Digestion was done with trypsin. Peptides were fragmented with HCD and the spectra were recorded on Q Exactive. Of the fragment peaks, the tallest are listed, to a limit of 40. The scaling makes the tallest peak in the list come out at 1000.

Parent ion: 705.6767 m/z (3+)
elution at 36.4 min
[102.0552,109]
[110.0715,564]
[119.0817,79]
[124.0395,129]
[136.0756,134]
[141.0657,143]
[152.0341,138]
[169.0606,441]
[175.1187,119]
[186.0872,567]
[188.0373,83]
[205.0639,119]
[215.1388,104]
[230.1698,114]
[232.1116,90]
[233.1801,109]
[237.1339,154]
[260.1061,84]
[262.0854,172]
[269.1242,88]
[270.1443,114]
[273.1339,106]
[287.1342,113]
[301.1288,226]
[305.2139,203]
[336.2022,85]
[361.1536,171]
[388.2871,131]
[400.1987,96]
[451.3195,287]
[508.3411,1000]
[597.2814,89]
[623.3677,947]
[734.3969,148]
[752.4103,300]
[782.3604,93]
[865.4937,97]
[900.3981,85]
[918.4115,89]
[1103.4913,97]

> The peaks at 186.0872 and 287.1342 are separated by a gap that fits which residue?
The gap equals 101.0470 and corresponds to threonine (T), which has a residue mass of 101.0477.

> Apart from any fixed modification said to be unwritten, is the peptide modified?
Yes, as follows: carbamidomethylation on C4, oxidation on M11 and a TMTpro tag on K16.

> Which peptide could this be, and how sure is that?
{"GQTC[Carbamidomethyl]VVHYTGM[Oxidation]LEDGK[TMTpro]": 0.99}

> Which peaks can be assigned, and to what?
| m/z | ion |
|---|---|
| 102.0552 | immonium E |
| 110.0715 | immonium H |
| 136.0756 | immonium Y |
| 169.0606 | b2-NH3 |
| 186.0872 | b2 |
| 205.0639 | int(GM[Oxidation]) |
| 232.1116 | int(C[Carbamidomethyl]V-CO) |
| 237.1339 | int(VH) |
| 260.1061 | int(C[Carbamidomethyl]V) |
| 262.0854 | int(TC[Carbamidomethyl]) |
| 269.1242 | b3-H2O |
| 273.1339 | int(HY-CO) |
| 287.1342 | b3 |
| 301.1288 | int(HY) |
| 305.2139 | cleaved tag |
| 336.2022 | int(VVH) |
| 361.1536 | int(TC[Carbamidomethyl]V) |
| 400.1987 | int(VHY) |
| 451.3195 | y1 |
| 508.3411 | y2 |
| 623.3677 | y3 |
| 734.3969 | y4-H2O |
| 752.4103 | y4 |
| 782.3604 | b7 |
| 865.4937 | y5 |
| 1103.4913 | b10 |